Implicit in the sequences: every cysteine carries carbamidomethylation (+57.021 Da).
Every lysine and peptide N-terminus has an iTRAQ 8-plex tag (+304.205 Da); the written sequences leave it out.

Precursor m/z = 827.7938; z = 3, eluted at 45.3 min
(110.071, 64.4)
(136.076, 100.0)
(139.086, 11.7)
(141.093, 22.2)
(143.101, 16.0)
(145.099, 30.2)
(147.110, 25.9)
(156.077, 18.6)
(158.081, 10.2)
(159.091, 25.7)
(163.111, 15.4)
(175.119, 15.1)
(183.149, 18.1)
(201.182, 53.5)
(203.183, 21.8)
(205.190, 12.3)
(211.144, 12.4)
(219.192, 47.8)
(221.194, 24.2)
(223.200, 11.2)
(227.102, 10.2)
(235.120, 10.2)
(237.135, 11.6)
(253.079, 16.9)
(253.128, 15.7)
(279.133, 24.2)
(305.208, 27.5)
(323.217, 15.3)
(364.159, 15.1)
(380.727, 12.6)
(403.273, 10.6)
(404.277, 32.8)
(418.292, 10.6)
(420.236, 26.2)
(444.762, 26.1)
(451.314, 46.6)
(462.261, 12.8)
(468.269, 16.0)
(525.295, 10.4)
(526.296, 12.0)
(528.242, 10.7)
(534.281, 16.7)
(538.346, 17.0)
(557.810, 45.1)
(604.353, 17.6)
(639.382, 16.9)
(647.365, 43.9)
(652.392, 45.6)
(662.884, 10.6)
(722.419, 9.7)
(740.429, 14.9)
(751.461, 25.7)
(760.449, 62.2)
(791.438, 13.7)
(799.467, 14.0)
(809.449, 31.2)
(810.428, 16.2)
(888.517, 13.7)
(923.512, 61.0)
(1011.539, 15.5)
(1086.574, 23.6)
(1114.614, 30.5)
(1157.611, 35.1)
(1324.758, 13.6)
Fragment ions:
- y1, 451.314
- y2, 538.346
- y3, 652.392
- y4, 751.461
- y5, 888.517
- y5^2+, 444.762
- y7, 1114.614
- y7^2+, 557.810
- y9, 1324.758
- y9^2+, 662.884
- b1, 420.236
- b2, 534.281
- b3, 647.365
- b4, 760.449
- b5, 923.512
- b6, 1086.574
- b7, 1157.611
- internal PL-CO, 183.149
- internal PL, 211.144
- internal PE, 227.102
- internal HV, 237.135
- internal PEH, 364.159
- imm H, 110.071
- imm Y, 136.076
Ranking:
1. DNLLYYAPLPEHVNSK (near certain, 99%)
Error: +2.9 ppm
Explained intensity: 51%
Backbone bonds with an ion: 13 of 15
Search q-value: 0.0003
Protein match: Prolyl endopeptidase (C7M84_022428, A0A423U6S1)
Location: 304-319
Observed mass: 2480.360 Da
Stretches of unproven order: P8-L9, P10-E11

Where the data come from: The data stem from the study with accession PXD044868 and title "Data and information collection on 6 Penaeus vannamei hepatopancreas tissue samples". organism=Penaeus vannamei. Experimental condition: material: hepatopancreas; treatment: white spot syndrome virus infection; time: 12 h post infection. Enzyme used for proteolysis: trypsin. The peptides were measured on Q Exactive HF.